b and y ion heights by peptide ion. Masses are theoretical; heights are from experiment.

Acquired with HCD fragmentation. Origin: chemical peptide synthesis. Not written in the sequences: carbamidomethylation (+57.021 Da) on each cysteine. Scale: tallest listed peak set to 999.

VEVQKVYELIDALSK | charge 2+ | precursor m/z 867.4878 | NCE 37
147.113	150	y1
229.118	999	b2
234.145	450	y2
328.187	200	b3
347.229	130	y3
418.266	250	y4
456.245	100	b4
488.261	10	b8(2+)
533.293	210	y5
544.803	30	b9(2+)
584.340	80	b5
639.869	30	y11(2+)
646.377	110	y6
658.858	10	b11(2+)
683.409	170	b6
753.432	10	y13(2+)
759.461	110	y7
846.472	50	b7
888.504	110	y8
975.515	90	b8
1051.567	320	y9
1088.599	100	b9
1150.635	200	y10
1278.730	100	y11
1406.789	30	y12

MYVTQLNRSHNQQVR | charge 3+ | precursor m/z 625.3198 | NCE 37
175.119	190	y1
274.187	10	y2
295.111	290	b2
394.180	40	b3
402.246	30	y3
512.773	10	y8(2+)
530.305	40	y4
569.795	100	y9(2+)
626.337	160	y10(2+)
644.347	80	y5
690.366	220	y11(2+)
740.890	999	y12(2+)
781.406	100	y6
790.424	989	y13(2+)
850.413	30	b7
868.438	90	y7
871.956	420	y14(2+)

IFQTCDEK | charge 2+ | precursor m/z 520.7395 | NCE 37
147.113	170	y1
261.160	190	b2
276.155	390	y2
326.634	20	y5(2+)
391.182	280	y3
551.213	490	y4
652.261	999	y5
780.319	440	y6
927.388	629	y7

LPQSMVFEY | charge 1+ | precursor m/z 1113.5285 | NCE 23
211.144	20	b2
339.203	60	b3
426.235	70	b4
458.192	30	y3
557.275	280	b5
656.344	999	b6
688.301	20	y5
803.412	450	b7
903.392	50	y7
932.455	779	b8
1000.444	130	y8

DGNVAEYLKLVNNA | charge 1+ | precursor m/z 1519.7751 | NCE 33
287.099	270	b3
318.141	30	y3
386.167	270	b4
457.204	210	b5
586.247	569	b6
658.388	649	y6
749.310	749	b7
771.472	210	y7
862.394	569	b8
934.536	120	y8
990.489	110	b9
1103.573	999	b10
1202.642	410	b11
1316.684	50	b12
1404.748	50	y13

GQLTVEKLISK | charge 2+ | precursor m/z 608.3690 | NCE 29
147.113	110	y1
186.087	999	b2
234.145	350	y2
299.171	210	b3
347.229	90	y3
400.219	110	b4
408.763	30	y7(2+)
459.287	160	y8(2+)
460.313	100	y4
499.287	30	b5
515.829	460	y9(2+)
579.858	50	y10(2+)
588.408	130	y5
628.330	30	b6
717.451	290	y6
756.425	20	b7
816.519	330	y7
869.509	120	b8
917.567	639	y8
982.593	130	b9
1030.651	380	y9
1069.625	30	b10

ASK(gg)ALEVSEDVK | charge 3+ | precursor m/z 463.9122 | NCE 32
147.113	170	y1
159.076	50	b2
236.629	10	b4(2+)
246.181	400	y2
289.145	40	y5(2+)
293.171	20	b5(2+)
338.679	20	y6(2+)
357.693	10	b6(2+)
361.208	170	y3
401.214	120	b3
472.251	170	b4
490.251	150	y4
577.283	999	y5
585.336	160	b5
676.351	490	y6
714.378	200	b6
805.394	240	y7
918.478	50	y8
989.515	50	y9

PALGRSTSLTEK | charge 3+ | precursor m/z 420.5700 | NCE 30
147.113	300	y1
169.097	200	b2
276.155	90	y2
282.181	20	b3
342.195	20	b7(2+)
377.203	140	y3
385.711	60	b8(2+)
442.253	30	b9(2+)
489.764	120	y9(2+)
492.777	20	b10(2+)
546.306	519	y10(2+)
577.319	30	y5
581.825	999	y11(2+)
582.336	539	b6
683.383	10	b7
765.399	30	y7
770.416	70	b8
883.500	50	b9
978.521	20	y9
984.547	20	b10

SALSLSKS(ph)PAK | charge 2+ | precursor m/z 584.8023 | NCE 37
147.113	979	y1
159.076	929	b2
218.150	150	y2
272.160	470	b3
315.203	999	y3
359.193	330	b4
449.226	170	y8(2+)
482.201	210	y4
505.768	140	y9(2+)
610.296	110	y5
697.328	559	y6
810.412	180	y7
897.444	490	y8
1010.528	100	y9

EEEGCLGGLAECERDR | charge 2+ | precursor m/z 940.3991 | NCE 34
175.119	949	y1
259.092	240	b2
290.146	120	y2
388.135	60	b3
445.157	60	b4
446.247	90	y3
553.256	110	y9(2+)
581.767	210	y10(2+)
605.187	50	b5
638.309	150	y11(2+)
735.320	120	y5
746.835	999	y13(2+)
811.357	549	y14(2+)
875.878	390	y15(2+)
1145.478	869	b11
1705.679	330	b15